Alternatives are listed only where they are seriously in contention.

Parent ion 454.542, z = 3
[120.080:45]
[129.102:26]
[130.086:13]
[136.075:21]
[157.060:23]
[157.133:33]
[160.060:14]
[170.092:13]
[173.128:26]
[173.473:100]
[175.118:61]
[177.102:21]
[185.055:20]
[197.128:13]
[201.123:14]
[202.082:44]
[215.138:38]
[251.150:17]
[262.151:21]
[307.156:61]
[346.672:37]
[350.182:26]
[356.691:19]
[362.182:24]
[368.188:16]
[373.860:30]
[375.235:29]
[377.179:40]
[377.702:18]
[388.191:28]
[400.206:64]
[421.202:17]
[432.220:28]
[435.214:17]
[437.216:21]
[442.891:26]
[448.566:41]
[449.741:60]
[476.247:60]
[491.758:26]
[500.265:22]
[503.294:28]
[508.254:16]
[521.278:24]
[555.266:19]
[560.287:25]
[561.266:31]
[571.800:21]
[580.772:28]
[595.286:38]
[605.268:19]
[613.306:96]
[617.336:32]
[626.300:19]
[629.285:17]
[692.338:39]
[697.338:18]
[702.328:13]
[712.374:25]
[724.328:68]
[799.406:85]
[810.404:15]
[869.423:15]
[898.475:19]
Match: SNC(cm)TVSVHVSDR
Confidence: confident, 99%
Chemical formula: C53H88N18O22S; Calculated monoisotopic mass: 1360.6041 Da; Bonds covered: 9 of 11; Protein: Titin (A0A480SN35); Neutral mass: 1360.604 Da
Ion assignments:
175.12  y(1)+
185.06  b(2)-NH3+
202.08  b(2)+
307.16  y(5)++
356.69  y(6)++
377.18  y(3)+
400.21  y(7)++
449.74  y(8)++
476.25  y(4)+
500.27  y(9)++
580.77  y(10)++
613.31  y(5)+
629.29  y(11)-NH3++
712.37  y(6)+
799.41  y(7)+
898.48  y(8)+
Likely co-fragmented peptide: ELHLDHNQISR (3+, m/z 454.57): y(2)+ 262.15, y(3)+ 375.24, y(4)+ 503.29, y(5)+ 617.34, y(7)+ 869.42

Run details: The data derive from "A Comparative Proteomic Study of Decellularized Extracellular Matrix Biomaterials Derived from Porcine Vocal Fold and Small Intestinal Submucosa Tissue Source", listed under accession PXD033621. The sample was prepared from Sus scrofa. Sample conditions: material: vocal fold; treatment: native (not decellularized). Proteins were cut into peptides with trypsin. The peptides were measured on Orbitrap Fusion.